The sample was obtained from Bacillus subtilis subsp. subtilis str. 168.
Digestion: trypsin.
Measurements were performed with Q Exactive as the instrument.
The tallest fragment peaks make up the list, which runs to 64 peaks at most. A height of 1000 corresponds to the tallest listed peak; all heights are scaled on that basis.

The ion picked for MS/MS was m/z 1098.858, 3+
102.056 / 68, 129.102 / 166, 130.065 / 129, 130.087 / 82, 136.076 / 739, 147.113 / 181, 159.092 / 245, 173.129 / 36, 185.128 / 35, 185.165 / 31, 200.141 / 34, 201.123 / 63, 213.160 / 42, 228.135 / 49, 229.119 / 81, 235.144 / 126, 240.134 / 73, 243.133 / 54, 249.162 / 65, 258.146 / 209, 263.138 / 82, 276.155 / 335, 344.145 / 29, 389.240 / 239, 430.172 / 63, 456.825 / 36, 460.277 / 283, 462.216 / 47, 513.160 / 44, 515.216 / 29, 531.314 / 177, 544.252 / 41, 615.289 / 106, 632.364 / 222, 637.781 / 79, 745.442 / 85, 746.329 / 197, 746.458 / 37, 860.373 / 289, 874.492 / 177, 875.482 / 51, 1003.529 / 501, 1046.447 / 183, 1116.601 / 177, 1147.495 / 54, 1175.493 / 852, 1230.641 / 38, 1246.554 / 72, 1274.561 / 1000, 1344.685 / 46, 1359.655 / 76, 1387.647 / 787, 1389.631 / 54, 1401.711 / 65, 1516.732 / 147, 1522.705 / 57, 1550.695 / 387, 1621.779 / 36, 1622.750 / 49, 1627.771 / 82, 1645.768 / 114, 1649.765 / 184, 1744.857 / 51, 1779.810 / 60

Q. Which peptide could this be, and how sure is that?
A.
1) (-17.03)-QRFEAMNWEVLYVEDGNNIEELTAAIEK (confidence 99%)

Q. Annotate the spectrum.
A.
147.113: y1
276.155: y2
389.240: y3
460.277: y4
531.314: y5
632.364: y6
745.442: y7
874.492: y8
1003.529: y9
1116.601: y10
1230.641: y11
1344.685: y12
1401.711: y13
1516.732: y14
1645.768: y15
1744.857: y16
544.252: b4
615.289: b5
746.329: b6
860.373: b7
1046.447: b8
1175.493: b9
1274.561: b10
637.781: b10^2+
1387.647: b11
1550.695: b12
1649.765: b13
129.102: y1-H2O
130.087: y1-NH3
258.146: y2-H2O
1627.771: y15-H2O
515.216: b8-NH3^2+
1147.495: a9
1359.655: a11
1522.705: a12
1621.779: a13
185.128: AI internal
185.165: VL-CO internal
200.141: NI-CO internal
201.123: EV-CO internal
213.160: VL internal
228.135: NI internal
229.119: EV internal
235.144: YV-CO internal
243.133: IE internal
263.138: YV internal
344.145: VED internal
430.172: NWE internal
102.056: Imm-E
136.076: Imm-Y
159.092: Imm-W

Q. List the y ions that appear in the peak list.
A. y1, y2, y3, y4, y5, y6, y7, y8, y9, y10, y11, y12, y13, y14, y15 and y16.

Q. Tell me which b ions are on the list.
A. b4, b5, b6, b7, b8, b9, b10, b11, b12 and b13.

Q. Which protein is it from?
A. Transketolase (tkt, P45694), residues 204 to 231.